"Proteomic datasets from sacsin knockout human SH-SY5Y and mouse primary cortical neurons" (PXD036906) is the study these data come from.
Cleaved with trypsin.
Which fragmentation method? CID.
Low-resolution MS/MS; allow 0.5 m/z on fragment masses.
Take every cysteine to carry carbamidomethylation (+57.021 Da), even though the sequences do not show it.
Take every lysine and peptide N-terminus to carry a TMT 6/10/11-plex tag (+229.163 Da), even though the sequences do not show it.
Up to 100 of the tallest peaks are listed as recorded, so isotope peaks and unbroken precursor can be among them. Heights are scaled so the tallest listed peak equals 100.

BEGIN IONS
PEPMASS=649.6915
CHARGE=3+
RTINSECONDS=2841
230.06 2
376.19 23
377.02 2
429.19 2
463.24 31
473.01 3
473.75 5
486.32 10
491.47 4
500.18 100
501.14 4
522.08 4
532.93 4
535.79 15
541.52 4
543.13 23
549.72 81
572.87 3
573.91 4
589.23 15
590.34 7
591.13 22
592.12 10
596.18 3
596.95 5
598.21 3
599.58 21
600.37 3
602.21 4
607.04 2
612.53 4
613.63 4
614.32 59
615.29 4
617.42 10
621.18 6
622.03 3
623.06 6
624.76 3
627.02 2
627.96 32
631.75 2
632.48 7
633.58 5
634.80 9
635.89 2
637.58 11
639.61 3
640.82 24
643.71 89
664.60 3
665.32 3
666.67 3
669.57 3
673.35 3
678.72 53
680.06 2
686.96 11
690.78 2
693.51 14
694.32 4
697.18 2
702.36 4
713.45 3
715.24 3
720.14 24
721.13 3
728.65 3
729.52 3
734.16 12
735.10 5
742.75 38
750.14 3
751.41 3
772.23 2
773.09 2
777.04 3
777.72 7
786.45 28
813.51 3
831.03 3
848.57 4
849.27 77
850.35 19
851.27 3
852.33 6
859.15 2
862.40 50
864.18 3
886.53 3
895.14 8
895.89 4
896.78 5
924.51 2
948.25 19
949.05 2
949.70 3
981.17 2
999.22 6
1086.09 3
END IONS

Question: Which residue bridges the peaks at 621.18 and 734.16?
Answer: Observed 112.98, residue mass 113.08, matched to leucine or isoleucine (L/I).

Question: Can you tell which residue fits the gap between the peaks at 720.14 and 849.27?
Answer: Gap 129.13: glutamate (E), residue mass 129.04.

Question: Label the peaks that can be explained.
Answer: y1 +K = 376.19, y2 +S = 463.24, y3 +Q = 591.13, y4 +E = 720.14, y5 +E = 849.27, y6 +V = 948.25, y7 2+ +H = 543.13, b2 +YE = 522.08, b3 +V = 621.18, b4 +I = 734.16, b5 +Q = 862.40, b6 2+ +H = 500.18, b7 2+ +V = 549.72, b8 2+ +E = 614.32, b9 2+ +E = 678.72, b10 2+ +Q = 742.75, b11 2+ +S = 786.45, precursor-H2O 3+ = 643.71, y1 iso1 = 377.02, y3 iso1 = 592.12, b3 iso1 = 622.03, y4 iso1 = 721.13, b4 iso1 = 735.10, y5 iso1 = 850.35

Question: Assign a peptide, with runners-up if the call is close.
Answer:
  YEVIQHVEEQSK 99%

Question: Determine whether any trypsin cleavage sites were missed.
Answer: No site was missed.

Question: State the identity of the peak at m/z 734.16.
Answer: The ion at m/z 734.16 is b4, corresponding to the first 4 residues (YEVI), charge 1+.

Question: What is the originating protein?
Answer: Ankyrin repeat and IBR domain-containing protein 1 (Ankib1, Q6ZPS6), residues 569 to 580.

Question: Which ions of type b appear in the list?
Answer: b2, b3, b4, b5, b6, b7, b8, b9, b10 and b11.